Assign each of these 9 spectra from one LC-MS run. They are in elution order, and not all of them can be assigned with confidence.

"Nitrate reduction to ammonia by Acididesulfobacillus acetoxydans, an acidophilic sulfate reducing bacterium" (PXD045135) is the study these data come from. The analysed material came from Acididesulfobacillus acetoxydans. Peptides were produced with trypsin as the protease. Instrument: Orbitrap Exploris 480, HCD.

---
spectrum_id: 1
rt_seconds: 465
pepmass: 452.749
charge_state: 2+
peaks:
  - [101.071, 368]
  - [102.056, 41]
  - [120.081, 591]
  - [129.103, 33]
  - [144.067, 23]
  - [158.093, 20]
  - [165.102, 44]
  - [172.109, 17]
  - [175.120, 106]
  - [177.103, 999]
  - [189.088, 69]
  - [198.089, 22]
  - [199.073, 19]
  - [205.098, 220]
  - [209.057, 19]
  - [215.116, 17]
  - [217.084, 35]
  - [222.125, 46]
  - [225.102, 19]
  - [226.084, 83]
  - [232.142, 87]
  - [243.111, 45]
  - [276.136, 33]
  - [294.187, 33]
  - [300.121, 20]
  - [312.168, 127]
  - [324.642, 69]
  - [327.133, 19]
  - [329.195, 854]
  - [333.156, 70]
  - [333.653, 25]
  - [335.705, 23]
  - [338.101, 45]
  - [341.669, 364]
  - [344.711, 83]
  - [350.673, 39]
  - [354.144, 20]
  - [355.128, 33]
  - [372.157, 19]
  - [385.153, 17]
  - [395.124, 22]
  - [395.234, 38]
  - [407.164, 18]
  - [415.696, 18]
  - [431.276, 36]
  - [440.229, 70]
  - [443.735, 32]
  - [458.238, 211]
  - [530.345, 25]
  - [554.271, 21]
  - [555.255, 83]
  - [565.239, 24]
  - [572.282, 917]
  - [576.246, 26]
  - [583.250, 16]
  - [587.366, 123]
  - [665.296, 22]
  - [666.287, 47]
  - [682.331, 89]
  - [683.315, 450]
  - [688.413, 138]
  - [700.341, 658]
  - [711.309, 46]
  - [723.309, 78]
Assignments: 175.120 is y(1) +R, 431.276 is y(3) +QK, 530.345 is y(4) +V, 587.366 is y(5) +G, 294.187 is y(5)++, 688.413 is y(6) +T, 344.711 is y(6)++, 395.234 is y(7)++ +T, 217.084 is b(2) +DT, 158.093 is y(1)-NH3, 335.705 is y(6)-H2O++, 199.073 is b(2)-H2O, 300.121 is b(3)-H2O, 189.088 is a(2), 101.071 is imm. Q
Proposed peptide: DTTGVQKR
Match probability: 90%
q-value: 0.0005

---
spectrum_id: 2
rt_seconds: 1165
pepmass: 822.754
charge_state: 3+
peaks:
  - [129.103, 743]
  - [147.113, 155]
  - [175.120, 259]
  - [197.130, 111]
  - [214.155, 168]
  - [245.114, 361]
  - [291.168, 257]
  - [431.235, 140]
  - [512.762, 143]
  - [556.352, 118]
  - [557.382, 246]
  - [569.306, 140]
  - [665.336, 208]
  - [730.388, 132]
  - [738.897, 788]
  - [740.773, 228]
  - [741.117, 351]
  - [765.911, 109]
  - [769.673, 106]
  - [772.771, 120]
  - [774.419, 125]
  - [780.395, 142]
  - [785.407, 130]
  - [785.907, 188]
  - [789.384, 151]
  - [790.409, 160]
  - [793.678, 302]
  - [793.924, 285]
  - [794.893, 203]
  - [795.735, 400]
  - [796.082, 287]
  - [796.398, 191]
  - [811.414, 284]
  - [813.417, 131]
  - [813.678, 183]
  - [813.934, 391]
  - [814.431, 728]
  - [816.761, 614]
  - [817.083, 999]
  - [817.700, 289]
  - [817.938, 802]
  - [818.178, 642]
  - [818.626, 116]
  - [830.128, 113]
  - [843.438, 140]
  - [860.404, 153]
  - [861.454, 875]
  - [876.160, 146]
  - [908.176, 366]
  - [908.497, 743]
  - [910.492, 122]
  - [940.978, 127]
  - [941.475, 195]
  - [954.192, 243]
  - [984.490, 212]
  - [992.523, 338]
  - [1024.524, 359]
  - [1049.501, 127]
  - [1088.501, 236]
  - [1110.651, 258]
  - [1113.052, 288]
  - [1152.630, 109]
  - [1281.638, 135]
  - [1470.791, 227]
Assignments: 147.113 is y(1) +K, 291.168 is y(3) +SG, 665.336 is y(7), 861.454 is y(9) +PV, 431.235 is y(9)++, 1024.524 is y(10) +Y, 512.762 is y(10)++, 1152.630 is y(11) +K, 1281.638 is y(12) +E, 940.978 is y(18)++, 984.490 is y(19)++ +S, 1113.052 is y(21)++ +KE, 129.103 is y(1)-H2O, 843.438 is y(9)-H2O, 569.306 is b(5)-NH3, 794.893 is b(14)-NH3++, 214.155 is a(2), 816.761 is parent-H2O+++, 817.083 is parent-NH3+++, 941.475 is y(18)++ M+1
Proposed peptide: QLKESPW[+15.9949]ASAAEKYPVGSMVSGK
Match probability: 35%

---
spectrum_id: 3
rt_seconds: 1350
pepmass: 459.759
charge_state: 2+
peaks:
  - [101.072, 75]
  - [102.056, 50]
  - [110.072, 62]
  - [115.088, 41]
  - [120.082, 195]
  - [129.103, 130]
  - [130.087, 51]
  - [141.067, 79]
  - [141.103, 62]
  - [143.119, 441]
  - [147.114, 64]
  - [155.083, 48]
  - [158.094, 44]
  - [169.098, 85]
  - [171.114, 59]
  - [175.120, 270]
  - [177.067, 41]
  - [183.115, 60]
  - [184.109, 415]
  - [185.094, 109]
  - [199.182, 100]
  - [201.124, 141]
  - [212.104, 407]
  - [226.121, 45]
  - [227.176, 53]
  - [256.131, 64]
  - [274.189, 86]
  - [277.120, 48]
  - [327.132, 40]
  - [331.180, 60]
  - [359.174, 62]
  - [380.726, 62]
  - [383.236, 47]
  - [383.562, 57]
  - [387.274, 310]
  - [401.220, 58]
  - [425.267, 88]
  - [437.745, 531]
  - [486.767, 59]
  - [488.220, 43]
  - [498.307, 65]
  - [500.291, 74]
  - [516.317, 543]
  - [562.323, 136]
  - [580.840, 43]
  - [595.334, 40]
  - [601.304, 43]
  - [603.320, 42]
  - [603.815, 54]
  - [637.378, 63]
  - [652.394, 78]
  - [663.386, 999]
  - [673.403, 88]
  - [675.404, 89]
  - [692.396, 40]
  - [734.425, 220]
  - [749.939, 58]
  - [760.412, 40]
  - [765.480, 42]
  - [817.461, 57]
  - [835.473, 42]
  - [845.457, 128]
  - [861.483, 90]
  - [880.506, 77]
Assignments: 175.120 is y(1) +R, 274.189 is y(2) +V, 387.274 is y(3) +L, 516.317 is y(4) +E, 663.386 is y(5) +F, 734.425 is y(6) +A, 835.473 is y(7) +T, 185.094 is b(2) +T[-18.0106]T, 256.131 is b(3) +A, 158.094 is y(1)-NH3, 498.307 is y(4)-H2O, 817.461 is y(7)-H2O, 102.056 is imm. E, 120.082 is imm. F
Proposed peptide: T[-18.0106]TAFELVR
Match probability: 45%
Runners-up: TT[-18.0106]AFELVR (prob. 45%)
Localization is not certain.

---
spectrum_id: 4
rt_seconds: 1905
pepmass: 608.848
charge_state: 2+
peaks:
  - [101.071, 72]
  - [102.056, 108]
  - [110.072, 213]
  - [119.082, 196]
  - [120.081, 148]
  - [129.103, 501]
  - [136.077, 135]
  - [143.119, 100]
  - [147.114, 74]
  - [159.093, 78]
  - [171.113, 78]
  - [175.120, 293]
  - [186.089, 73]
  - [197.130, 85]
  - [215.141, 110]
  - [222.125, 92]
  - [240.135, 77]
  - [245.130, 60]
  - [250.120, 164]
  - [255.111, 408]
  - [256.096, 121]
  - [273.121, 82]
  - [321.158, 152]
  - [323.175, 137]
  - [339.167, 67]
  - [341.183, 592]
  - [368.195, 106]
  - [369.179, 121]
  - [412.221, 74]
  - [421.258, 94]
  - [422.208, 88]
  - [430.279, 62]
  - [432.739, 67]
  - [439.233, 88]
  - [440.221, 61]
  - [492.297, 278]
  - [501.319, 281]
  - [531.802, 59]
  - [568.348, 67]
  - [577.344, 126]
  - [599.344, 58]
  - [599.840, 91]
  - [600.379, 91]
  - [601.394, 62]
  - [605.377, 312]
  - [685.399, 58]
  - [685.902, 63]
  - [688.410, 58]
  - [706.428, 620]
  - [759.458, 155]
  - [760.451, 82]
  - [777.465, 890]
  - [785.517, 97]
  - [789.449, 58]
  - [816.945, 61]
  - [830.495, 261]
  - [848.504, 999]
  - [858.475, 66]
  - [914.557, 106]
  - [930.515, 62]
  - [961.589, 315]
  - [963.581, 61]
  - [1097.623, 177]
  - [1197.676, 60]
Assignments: 175.120 is y(1) +R, 421.258 is y(3) +FV, 492.297 is y(4) +A, 605.377 is y(5) +L, 706.428 is y(6) +T, 777.465 is y(7) +A, 848.504 is y(8) +A, 961.589 is y(9) +L, 256.096 is b(3) +TN[-17.0265]G, 369.179 is b(4) +L, 440.221 is b(5) +A, 759.458 is y(7)-H2O, 830.495 is y(8)-H2O, 1097.623 is y(11)-H2O, 422.208 is b(5)-H2O, 341.183 is a(4), 412.221 is a(5), 599.840 is parent-H2O++, 143.119 is GL-CO internal, 171.113 is GL internal, 197.130 is TL-H2O internal, 215.141 is TL internal, 339.167 is N[-17.0265]GLA internal, 120.081 is imm. F
Proposed peptide: TN[-17.0265]GLAATLAFVR
Match probability: 40%

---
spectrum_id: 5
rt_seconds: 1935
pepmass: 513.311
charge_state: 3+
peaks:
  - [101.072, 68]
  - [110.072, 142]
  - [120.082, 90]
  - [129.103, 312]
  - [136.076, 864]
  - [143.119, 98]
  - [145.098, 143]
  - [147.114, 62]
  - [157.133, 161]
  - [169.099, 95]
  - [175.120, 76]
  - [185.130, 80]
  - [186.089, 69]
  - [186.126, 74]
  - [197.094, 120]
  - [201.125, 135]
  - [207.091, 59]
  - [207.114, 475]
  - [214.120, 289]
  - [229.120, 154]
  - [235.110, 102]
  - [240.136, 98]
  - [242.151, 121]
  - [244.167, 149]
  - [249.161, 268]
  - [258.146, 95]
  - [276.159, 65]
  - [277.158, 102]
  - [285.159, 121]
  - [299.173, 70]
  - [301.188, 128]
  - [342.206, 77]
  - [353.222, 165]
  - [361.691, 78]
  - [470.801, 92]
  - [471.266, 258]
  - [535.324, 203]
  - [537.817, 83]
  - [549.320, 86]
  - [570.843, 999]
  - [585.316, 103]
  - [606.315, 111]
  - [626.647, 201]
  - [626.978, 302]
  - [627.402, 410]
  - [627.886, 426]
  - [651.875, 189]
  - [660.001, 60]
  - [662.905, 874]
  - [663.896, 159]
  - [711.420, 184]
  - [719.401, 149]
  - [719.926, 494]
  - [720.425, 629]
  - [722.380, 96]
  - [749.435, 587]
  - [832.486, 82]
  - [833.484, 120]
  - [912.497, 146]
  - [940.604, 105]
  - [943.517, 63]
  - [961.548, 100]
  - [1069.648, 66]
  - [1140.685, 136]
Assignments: 147.114 is y(1) +K, 244.167 is y(2) +P, 301.188 is y(3) +G, 940.604 is y(9), 470.801 is y(9)++, 1069.648 is y(10) +E, 535.324 is y(10)++, 1140.685 is y(11) +A, 570.843 is y(11)++, 662.905 is y(13)++ +AL, 719.926 is y(14)++ +N, 214.120 is b(2) +VN, 285.159 is b(3) +A, 129.103 is y(1)-H2O, 249.161 is y(5)-H2O++, 711.420 is y(14)-NH3++, 197.094 is b(2)-NH3, 186.126 is a(2), 299.173 is NAL internal, 720.425 is y(14)++ M+1
Proposed peptide: VNALAEAVRVTLGPK
Match probability: 99%
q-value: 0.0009

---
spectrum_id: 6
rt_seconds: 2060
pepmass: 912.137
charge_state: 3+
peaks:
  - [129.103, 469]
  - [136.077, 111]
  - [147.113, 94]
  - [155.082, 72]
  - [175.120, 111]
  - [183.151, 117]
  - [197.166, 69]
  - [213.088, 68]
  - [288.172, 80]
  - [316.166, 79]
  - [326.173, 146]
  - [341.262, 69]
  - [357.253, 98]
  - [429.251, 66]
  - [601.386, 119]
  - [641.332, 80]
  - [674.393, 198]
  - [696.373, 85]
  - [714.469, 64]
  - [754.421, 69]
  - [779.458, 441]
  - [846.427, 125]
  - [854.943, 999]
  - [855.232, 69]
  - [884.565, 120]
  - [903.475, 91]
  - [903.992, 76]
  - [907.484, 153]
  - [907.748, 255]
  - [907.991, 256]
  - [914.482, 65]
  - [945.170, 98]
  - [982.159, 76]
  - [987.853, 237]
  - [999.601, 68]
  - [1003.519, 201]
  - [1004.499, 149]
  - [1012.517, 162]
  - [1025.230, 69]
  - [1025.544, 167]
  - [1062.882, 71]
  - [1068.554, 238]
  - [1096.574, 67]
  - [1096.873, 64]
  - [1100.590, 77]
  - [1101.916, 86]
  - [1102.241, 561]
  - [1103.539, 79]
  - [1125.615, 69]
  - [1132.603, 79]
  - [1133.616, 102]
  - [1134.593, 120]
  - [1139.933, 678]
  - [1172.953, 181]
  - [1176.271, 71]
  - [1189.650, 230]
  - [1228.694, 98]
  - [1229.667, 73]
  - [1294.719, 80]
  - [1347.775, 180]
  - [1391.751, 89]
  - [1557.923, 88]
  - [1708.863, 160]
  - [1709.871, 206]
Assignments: 175.120 is y(1) +R, 601.386 is y(5), 714.469 is y(6) +I, 884.565 is y(8) +GL, 999.601 is y(9) +D, 1228.694 is y(11) +ND, 1391.751 is y(12) +Y, 696.373 is y(12)++, 1708.863 is y(15) +PGY, 854.943 is y(15)++, 1012.517 is y(17)++ +W[+15.9949]L, 1125.615 is y(19)++ +LI, 846.427 is y(15)-NH3++, 1003.519 is y(17)-H2O++, 326.173 is PDL internal, 429.251 is LIW[+15.9949] internal, 641.332 is PDLIW[+15.9949] internal, 754.421 is PDLIW[+15.9949]L internal, 136.077 is imm. Y, 1709.871 is y(15) M+1
Proposed peptide: GTNPDLIW[+15.9949]LPGYYNDDGLIVKQAR
Match probability: 40%

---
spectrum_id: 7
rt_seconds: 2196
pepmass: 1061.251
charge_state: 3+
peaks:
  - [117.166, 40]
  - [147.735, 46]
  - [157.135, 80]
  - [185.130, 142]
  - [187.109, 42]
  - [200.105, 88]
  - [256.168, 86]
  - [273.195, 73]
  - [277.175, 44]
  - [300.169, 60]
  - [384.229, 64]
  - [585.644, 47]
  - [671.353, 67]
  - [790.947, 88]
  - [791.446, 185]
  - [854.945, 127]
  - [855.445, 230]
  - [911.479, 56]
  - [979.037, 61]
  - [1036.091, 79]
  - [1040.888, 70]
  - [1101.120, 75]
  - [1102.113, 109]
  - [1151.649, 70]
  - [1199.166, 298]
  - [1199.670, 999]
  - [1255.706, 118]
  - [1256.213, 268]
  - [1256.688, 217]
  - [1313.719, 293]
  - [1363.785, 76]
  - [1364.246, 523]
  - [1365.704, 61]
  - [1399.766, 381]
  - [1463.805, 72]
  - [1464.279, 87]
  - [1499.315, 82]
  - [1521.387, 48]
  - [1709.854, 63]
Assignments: 791.446 is y(15)++, 1036.091 is y(19)++, 1199.670 is y(22)++ +PVM, 1256.213 is y(23)++ +L, 1313.719 is y(24)++ +D, 1364.246 is y(25)++ +T, 1399.766 is y(26)++ +A, 1463.805 is y(27)++ +Q, 1499.315 is y(28)++ +A, 185.130 is b(2) +AL, 256.168 is b(3) +A, 384.229 is b(4) +Q, 671.353 is b(7) +ATD, 1199.166 is b(23)++, 1255.706 is b(24)++ +L, 157.135 is a(2), 200.105 is AQ internal
Proposed peptide: ALAQATDLPVMLYNVPGRTSANLLPATVQ[+0.9840]R
Match probability: 40%
Runners-up: ALAQATDLPVMLYNVPGRTSAN[+0.9840]LLPATVQR (prob. 35%)
Localization is not certain.

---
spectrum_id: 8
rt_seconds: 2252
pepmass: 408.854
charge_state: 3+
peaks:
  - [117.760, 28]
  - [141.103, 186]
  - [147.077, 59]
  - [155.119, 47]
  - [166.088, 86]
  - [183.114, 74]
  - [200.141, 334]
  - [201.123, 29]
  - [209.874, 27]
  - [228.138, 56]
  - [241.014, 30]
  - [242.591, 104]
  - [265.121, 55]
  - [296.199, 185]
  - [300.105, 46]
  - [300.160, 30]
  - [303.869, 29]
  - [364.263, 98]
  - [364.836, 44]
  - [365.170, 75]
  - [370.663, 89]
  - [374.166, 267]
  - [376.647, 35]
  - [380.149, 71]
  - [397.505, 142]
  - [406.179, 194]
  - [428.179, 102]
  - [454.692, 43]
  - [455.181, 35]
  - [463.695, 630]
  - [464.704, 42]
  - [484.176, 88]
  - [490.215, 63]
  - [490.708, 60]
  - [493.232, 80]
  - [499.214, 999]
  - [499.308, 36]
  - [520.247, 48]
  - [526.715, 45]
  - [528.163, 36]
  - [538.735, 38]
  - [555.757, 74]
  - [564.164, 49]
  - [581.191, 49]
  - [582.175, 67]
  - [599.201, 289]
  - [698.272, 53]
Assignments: 147.077 is y(2) +GA, 484.176 is y(5) +AE[+37.9469]V, 599.201 is y(6) +D, 698.272 is y(7) +V, 228.138 is b(2) +NI, 581.191 is y(6)-H2O, 200.141 is a(2)
Proposed peptide: NIADLVDAEVGA and a calcium ion in place of two protons (+37.947 Da), position not fixed by the fragments
Match probability: 40%

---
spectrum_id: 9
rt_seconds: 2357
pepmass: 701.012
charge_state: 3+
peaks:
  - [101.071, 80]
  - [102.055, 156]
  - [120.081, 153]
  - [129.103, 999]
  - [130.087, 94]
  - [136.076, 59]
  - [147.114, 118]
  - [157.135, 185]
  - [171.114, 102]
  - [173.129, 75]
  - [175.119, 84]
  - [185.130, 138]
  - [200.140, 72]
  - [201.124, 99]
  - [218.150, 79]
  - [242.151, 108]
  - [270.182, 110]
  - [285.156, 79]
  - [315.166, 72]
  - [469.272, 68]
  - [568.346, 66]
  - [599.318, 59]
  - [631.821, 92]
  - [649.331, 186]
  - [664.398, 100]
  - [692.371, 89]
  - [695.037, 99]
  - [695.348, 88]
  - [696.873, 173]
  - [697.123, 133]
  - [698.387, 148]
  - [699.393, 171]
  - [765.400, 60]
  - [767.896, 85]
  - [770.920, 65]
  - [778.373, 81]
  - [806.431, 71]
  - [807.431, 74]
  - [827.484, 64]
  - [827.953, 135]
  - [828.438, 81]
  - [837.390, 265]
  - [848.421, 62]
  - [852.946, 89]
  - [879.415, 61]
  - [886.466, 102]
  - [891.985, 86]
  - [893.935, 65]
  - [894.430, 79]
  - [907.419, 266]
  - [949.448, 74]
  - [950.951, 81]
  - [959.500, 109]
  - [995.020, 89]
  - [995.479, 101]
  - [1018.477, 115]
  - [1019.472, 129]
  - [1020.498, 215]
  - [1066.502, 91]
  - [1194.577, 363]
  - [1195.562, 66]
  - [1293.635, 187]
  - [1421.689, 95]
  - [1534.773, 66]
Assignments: 175.119 is y(1) +R, 807.431 is y(7), 837.390 is y(16)++, 893.935 is y(17)++ +I, 950.951 is y(18)++ +N, 201.124 is b(2) +SL, 315.166 is b(3) +N, 173.129 is a(2), 101.071 is imm. Q, 102.055 is imm. E, 120.081 is imm. F, 894.430 is y(17)++ M+1
Proposed peptide: SLNIPGEQGGGVFSGVEFLR with a calcium ion in place of two protons (+37.947 Da); the site is not settled
Match probability: 40%